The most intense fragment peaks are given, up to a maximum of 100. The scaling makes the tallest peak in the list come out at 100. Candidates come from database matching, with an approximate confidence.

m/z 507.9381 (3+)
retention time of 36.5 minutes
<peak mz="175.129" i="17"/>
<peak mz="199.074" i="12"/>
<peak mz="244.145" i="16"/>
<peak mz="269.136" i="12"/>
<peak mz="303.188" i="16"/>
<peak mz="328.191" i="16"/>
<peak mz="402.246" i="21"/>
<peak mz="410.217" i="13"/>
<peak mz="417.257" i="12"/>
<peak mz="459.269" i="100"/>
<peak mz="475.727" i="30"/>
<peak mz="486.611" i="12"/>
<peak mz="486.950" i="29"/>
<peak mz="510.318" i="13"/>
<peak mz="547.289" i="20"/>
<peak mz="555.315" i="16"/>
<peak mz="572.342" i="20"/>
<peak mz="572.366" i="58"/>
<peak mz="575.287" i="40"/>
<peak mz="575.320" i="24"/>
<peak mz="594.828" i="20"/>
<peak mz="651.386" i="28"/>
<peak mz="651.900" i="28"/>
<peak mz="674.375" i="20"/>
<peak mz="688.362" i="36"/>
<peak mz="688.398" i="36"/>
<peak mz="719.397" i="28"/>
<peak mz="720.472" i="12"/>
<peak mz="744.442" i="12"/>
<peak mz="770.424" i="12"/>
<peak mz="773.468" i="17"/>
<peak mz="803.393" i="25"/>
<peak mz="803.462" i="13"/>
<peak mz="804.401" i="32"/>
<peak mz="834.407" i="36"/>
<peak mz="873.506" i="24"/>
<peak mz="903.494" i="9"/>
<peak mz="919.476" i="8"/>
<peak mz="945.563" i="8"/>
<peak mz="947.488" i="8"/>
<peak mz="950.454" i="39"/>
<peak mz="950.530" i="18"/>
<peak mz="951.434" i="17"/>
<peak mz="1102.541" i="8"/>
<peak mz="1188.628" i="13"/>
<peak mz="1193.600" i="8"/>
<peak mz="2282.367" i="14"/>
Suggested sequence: SRPSFLDM[Oxidation]IGVQR
Confidence: very likely, 90%
Competing matches: none
Modifications: oxidation on M8 | Calculated monoisotopic mass: 1520.7769 Da | Error: +10.2 ppm | Cleavages seen: 8 of 12 | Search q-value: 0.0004 | Stretches of unproven order: S1-R2, P3-F5, Q12-R13
Peaks accounted for: 244.145: b2, 303.188: y2, 402.246: y3, 410.217: b4-18, 459.269: y4, 475.727: b8^2, 555.315: y5-17, 572.342: y5, 575.287: b5, 688.362: b6, 719.397: y6, 770.424: y7-64, 803.393: b7, 834.407: y7, 947.488: y8, 950.454: b8, 1102.541: b10-18

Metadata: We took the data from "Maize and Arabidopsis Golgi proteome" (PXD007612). Species listed for the study: Arabidopsis thaliana and Zea mays. Sucrose-gradient flotation centrifugation of membranes, optional free-flow electrophoresis fractionation, acetone precipitation, overnight trypsin digestion; nanoLC on C18 ChromXP trap and analytical columns (120 min) coupled to a TripleTOF 5600 plus. The protease used was trypsin. Instrument: TripleTOF 5600.